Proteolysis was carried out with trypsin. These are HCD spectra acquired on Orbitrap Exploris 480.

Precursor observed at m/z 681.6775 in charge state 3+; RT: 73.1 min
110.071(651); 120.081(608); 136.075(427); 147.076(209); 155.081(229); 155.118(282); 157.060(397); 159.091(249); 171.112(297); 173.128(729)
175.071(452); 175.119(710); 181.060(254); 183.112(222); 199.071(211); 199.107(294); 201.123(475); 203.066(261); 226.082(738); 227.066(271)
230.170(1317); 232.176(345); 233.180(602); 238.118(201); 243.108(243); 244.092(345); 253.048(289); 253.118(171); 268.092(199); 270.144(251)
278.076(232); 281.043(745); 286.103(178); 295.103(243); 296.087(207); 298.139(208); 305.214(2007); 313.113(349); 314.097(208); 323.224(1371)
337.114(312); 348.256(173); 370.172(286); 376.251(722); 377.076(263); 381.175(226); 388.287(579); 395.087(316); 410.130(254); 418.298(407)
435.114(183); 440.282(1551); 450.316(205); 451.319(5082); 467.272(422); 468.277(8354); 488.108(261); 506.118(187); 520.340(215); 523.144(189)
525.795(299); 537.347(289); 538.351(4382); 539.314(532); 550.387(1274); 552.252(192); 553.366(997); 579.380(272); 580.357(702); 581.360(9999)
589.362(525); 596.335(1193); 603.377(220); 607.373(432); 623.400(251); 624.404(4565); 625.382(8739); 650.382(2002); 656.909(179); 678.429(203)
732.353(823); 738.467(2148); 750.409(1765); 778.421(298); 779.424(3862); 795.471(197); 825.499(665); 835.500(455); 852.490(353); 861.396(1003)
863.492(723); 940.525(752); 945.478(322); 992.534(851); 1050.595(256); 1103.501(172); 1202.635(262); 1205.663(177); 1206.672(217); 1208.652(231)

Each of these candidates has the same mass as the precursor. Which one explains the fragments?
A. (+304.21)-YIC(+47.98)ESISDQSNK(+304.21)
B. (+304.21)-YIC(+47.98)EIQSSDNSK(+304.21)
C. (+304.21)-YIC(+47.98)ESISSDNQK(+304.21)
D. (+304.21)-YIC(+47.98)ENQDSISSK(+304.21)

D, sequence (+304.21)-YIC(+47.98)ENQDSISSK(+304.21). Compare the matched b and y ions: 5 for A, 6 for B, 6 for C and 11 for D.

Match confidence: fairly confident, 90%
Peaks accounted for:
136.075	imm. Y
147.076	int SS-CO
157.060	int SS-H2O
173.128	int SI-CO
175.071	int SS
183.112	int SI-H2O
201.123	int SI
203.066	int DS
226.082	int EN-H2O
243.108	int NQ
244.092	int EN
253.048	int C(+47.98)E-CO
281.043	int C(+47.98)E
305.214	whole tag
377.076	int C(+47.98)EN-H2O
395.087	int C(+47.98)EN
440.282	a1
451.319	y1
468.277	b1
520.340	y2-H2O
523.144	int C(+47.98)ENQ
525.795	y7-H2O(2+)
538.351	y2
553.366	a2
581.360	b2
607.373	y3-H2O
625.382	y3
732.353	b3
738.467	y4
825.499	y5
861.396	b4
940.525	y6
1103.501	b6